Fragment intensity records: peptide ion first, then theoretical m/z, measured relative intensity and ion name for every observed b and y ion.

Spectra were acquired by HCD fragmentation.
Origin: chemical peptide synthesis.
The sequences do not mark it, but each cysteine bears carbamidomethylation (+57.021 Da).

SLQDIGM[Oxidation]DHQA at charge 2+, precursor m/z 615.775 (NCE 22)
201.123 23 b(2)
218.114 2 y(2)
329.182 19 b(3)
355.172 3 y(3)
394.174 1 y(7) 2+
444.209 27 b(4)
470.199 5 y(4)
515.717 100 y(9) 2+
557.293 24 b(5)
571.251 5 b(10) 2+
572.259 7 y(10) 2+
614.314 2 b(6)
617.235 6 y(5)
674.256 89 y(6)
761.350 2 b(7)
787.340 21 y(7)
902.367 56 y(8)
1030.426 26 y(9)

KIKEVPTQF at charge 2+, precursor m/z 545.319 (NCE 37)
166.086 100 y(1)
242.186 18 b(2)
294.145 24 y(2)
348.226 14 b(6) 2+
370.281 11 b(3)
398.750 14 b(7) 2+
462.779 7 b(8) 2+
492.245 45 y(4)
499.324 16 b(4)
598.392 94 b(5)
695.445 11 b(6)
796.493 30 b(7)
848.451 8 y(7)
924.551 12 b(8)

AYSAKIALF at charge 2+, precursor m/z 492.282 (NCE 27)
166.086 62 y(1)
235.108 36 b(2)
279.170 11 y(2)
322.140 7 b(3)
393.177 2 b(4)
456.763 3 y(8) 2+
463.292 2 y(4)
521.272 2 b(5)
591.386 10 y(5)
634.356 10 b(6)
662.424 14 y(6)
705.393 29 b(7)
749.456 100 y(7)
818.477 28 b(8)
912.519 3 y(8)

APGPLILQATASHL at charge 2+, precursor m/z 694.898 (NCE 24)
132.102 3 y(1)
169.097 16 b(2)
226.119 6 b(3)
269.161 25 y(2)
323.171 2 b(4)
356.193 13 y(3)
427.230 10 y(4)
436.255 11 b(5)
528.278 11 y(5)
549.340 36 b(6)
582.343 29 y(11) 2+
599.315 20 y(6)
610.854 61 y(12) 2+
629.351 54 b(13) 2+
659.380 100 y(13) 2+
662.424 15 b(7)
727.373 27 y(7)
790.482 9 b(8)
840.457 54 y(8)
861.519 6 b(9)
953.541 19 y(9)
962.567 5 b(10)
1033.604 6 b(11)
1066.625 4 y(10)
1120.636 11 b(12)
1163.678 6 y(11)
1220.700 29 y(12)

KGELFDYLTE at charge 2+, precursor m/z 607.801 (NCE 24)
148.060 50 y(1)
249.108 100 y(2)
315.166 1 b(3)
362.192 4 y(3)
427.208 3 b(7) 2+
428.250 5 b(4)
483.750 5 b(8) 2+
534.274 28 b(9) 2+
575.319 6 b(5)
640.282 2 y(5)
690.346 9 b(6)
853.409 28 b(7)
966.493 90 b(8)
1067.541 36 b(9)

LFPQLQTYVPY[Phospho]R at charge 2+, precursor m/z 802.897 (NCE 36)
175.119 45 y(1)
515.201 100 y(3)
614.270 49 y(4)
777.333 44 y(5)
878.381 92 y(6)
1006.439 12 y(7)
1119.523 73 y(8)
1344.635 34 y(10)

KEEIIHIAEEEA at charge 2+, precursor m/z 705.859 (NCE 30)
219.098 19 y(2)
258.145 10 b(2)
348.140 18 y(3)
375.711 30 b(6) 2+
387.187 11 b(3)
432.253 15 b(7) 2+
467.771 22 b(8) 2+
477.183 6 y(4)
500.271 17 b(4)
532.293 62 b(9) 2+
548.220 14 y(5)
596.814 98 b(10) 2+
613.356 36 b(5)
661.335 100 b(11) 2+
750.414 50 b(6)
798.363 42 y(7)
863.499 64 b(7)
911.447 25 y(8)
934.536 31 b(8)
1024.531 7 y(9)
1063.578 20 b(9)
1153.573 10 y(10)
1192.621 24 b(10)
1282.616 18 y(11)

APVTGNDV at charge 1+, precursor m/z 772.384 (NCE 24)
169.097 7 b(2)
268.166 8 b(3)
369.213 30 b(4)
426.235 18 b(5)
505.225 96 y(5)
540.278 25 b(6)
604.294 11 y(6)
655.305 100 b(7)
701.346 16 y(7)

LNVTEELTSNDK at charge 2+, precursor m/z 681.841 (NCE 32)
147.113 4 y(1)
228.134 100 b(2)
262.140 6 y(2)
327.203 12 b(3)
376.183 11 y(3)
428.250 4 b(4)
463.215 20 y(4)
564.262 29 y(5)
677.346 21 y(6)
686.336 2 b(6)
806.389 23 y(7)
935.432 33 y(8)
1036.479 73 y(9)
1135.548 34 y(10)
1249.591 8 y(11)

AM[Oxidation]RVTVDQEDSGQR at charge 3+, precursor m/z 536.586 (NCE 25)
175.119 6 y(1)
219.080 1 b(2)
281.633 2 y(5) 2+
288.152 6 b(5) 2+
303.178 2 y(2)
337.686 6 b(6) 2+
346.154 3 y(6) 2+
360.199 22 y(3)
375.181 5 b(3)
395.200 38 b(7) 2+
410.183 13 y(7) 2+
447.231 44 y(4)
467.697 10 y(8) 2+
474.249 9 b(4)
517.231 2 y(9) 2+
523.750 25 b(9) 2+
562.258 100 y(5)
575.297 27 b(5)
581.264 37 b(10) 2+
624.780 4 b(11) 2+
674.365 48 b(6)
691.301 63 y(6)
695.339 4 y(12) 2+
768.857 2 y(13) 2+
789.392 32 b(7)
819.359 17 y(7)
917.451 15 b(8)
934.386 19 y(8)
1046.494 1 b(9)

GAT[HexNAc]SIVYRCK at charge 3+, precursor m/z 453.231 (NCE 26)
129.066 8 b(2)
147.113 3 y(1)
307.143 8 y(2)
363.192 5 y(5) 2+
419.734 10 y(6) 2+
463.245 50 y(3)
626.308 56 y(4)
725.376 100 y(5)
838.460 29 y(6)
925.492 28 y(7)